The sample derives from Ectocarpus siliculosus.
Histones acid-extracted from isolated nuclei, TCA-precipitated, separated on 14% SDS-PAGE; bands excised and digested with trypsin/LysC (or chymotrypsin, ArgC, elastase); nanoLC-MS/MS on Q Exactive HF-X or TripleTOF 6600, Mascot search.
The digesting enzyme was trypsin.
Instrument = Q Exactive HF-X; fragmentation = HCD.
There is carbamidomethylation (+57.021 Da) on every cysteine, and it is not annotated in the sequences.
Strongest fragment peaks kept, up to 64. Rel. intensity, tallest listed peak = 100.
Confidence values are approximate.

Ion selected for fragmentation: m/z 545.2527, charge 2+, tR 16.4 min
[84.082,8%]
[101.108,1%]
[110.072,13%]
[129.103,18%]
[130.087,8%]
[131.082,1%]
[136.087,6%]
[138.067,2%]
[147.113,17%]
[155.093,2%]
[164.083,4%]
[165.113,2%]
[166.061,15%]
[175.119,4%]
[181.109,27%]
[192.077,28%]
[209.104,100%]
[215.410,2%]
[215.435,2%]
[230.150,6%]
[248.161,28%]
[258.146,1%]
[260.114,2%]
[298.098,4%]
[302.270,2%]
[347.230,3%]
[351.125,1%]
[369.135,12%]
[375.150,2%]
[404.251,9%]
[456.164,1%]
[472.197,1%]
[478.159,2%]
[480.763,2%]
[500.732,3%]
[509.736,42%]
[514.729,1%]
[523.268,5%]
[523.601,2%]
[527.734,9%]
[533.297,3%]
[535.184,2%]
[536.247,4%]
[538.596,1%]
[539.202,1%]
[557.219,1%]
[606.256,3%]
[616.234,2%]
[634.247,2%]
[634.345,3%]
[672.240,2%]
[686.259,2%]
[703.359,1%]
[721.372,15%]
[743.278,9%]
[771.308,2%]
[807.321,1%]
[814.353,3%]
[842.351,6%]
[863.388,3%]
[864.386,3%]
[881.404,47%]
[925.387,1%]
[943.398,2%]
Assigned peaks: 147.113 (y1); 248.161 (y2); 347.230 (y3); 404.251 (y4); 533.297 (y5); 634.345 (y6); 721.372 (y7); 881.404 (y8); 509.736 (y9 2+); 209.104 (b2); 369.135 (b3); 456.164 (b4); 557.219 (b5); 686.259 (b6); 743.278 (b7); 842.351 (b8); 943.398 (b9); 472.197 (b9 2+); 129.103 (y1-H2O); 130.087 (y1-NH3); 230.150 (y2-H2O); 258.146 (y5-H2O 2+); 703.359 (y7-H2O); 863.388 (y8-H2O); 864.386 (y8-NH3); 500.732 (y9-H2O 2+); 351.125 (b3-H2O); 539.202 (b5-H2O); 925.387 (b9-H2O); 181.109 (a2); 814.353 (a8); 536.247 (prec-H2O 2+); 298.098 (HC internal); 375.150 (STEG internal); 478.159 (CSTE internal); 84.082 (imm K-NH3); 101.108 (imm K); 110.072 (imm H)
First choice: AHCSTEGVTK, probability 99%
Modifications: only the fixed ones | Formula: C43H72N14O17S | Theoretical neutral mass: 1088.4921 Da | Error: -1.1 ppm | Bond coverage: 9 of 9 | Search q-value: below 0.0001 | From protein: Phosphoglycerate kinase (Esi_0151_0005, D8LFP9) | Organism: Ectocarpus siliculosus